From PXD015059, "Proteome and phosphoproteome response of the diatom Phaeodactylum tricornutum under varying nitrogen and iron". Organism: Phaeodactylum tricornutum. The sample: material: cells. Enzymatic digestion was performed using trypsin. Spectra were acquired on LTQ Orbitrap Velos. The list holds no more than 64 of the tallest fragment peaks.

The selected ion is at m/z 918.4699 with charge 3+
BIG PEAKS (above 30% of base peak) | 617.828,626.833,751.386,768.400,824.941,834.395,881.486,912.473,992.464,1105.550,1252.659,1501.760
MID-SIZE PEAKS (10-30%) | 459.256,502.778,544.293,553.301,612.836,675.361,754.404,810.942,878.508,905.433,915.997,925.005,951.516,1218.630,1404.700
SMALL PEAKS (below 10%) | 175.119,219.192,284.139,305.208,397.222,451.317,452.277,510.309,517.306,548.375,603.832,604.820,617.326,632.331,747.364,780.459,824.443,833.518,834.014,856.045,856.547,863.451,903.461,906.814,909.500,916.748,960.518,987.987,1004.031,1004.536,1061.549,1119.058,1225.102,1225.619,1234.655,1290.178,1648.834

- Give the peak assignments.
  y1 +R = 175.119, y4 +QTL = 517.306, y5 +D = 632.331, y6 +D = 747.364, y7 +S = 834.395, y8 +A = 905.433, y9 +S = 992.464, y10 +L = 1105.550, y11 +I = 1218.630, y12 +W = 1404.700, y13 +P = 1501.760, y13++ = 751.386, y14 +F = 1648.834, b4 = 780.459, b5++ +H = 459.256, b6 +S = 1004.536, b6++ = 502.778, b7++ +T = 553.301, b8 +F = 1252.659, b8++ = 626.833, b9++ +P = 675.361, b10++ +W = 768.400, b11++ +I = 824.941, b12++ +L = 881.486, b13++ +S = 925.005, b14++ +A = 960.518, b15++ +S = 1004.031, b16++ +D = 1061.549, b17++ +D = 1119.058, b7-H2O++ = 544.293, b8-H2O = 1234.655, b8-H2O++ = 617.828, b13-H2O++ = 915.997, b14-H2O++ = 951.516, b19-NH3++ = 1225.102, p-H2O+++ = 912.473, int PW = 284.139, int PWI = 397.222, int PWIL = 510.309

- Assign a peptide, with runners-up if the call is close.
  [+304.2054]-TVQFHSTFPWILSASDDQTLR
Estimated confidence: high
Other possibilities: none found

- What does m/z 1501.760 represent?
  m/z 1501.760 is assigned as y13, that is, the last 13 residues (PWILSASDDQTLR), charge 1+.

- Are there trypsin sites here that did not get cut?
  Count: 0.

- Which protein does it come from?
  Coatomer subunit alpha (PHATRDRAFT_21929, B7G4Z7), residues 98 to 118.

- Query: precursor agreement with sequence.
  The error is -9.0 ppm, given a calculated m/z of 918.4782.